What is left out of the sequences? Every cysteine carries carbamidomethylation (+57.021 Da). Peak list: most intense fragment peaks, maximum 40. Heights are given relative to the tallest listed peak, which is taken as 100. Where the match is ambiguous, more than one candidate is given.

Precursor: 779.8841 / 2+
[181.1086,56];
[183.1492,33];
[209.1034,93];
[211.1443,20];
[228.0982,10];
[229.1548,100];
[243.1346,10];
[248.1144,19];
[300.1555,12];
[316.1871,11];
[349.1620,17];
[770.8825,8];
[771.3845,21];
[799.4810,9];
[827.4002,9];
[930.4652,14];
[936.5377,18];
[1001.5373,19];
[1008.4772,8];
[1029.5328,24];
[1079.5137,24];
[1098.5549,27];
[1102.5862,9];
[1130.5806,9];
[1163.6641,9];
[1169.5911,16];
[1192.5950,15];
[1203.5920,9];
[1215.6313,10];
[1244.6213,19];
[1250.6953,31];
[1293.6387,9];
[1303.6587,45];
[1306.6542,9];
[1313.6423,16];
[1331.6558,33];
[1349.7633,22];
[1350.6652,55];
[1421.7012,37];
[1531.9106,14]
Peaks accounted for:
  181.1086 a2
  209.1034 b2
  248.1144 b3-18
  349.1620 b4-18
  770.8825 parent-18(2+)
  1008.4772 y9
  1079.5137 y10
  1192.5950 y11
  1293.6387 y12
  1306.6542 b13
  1350.6652 y13
  1421.7012 y14
Sequences that fit:
- HAGTIANVREAADSF (0.99)
Elemental formula: C66H103N21O23
Monoisotopic mass: 1557.7536 Da
Precursor error: +0.1 ppm
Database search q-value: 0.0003
Protein's organism: Caenorhabditis elegans
Observed mass: 1557.754 Da
Order taken from the database: N7-D13, S14-F15

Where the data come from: The sample under study is from Caenorhabditis elegans. Sample conditions: strain: syp-4::ha(ie29); gfp::cosa-1(meIs8); genotype: HA-tagged SYP-4, GFP-tagged COSA-1; material: meiotic nuclei from germline; time: young adult (48 hours after L1); medium: peptone-enriched nematode growth medium with E. coli OP50; treatment: bait: anti-HA antibody (SYP-4::HA); extract: anti-HA immunoprecipitation, in-gel digestion. Proteins were digested with chymotrypsin.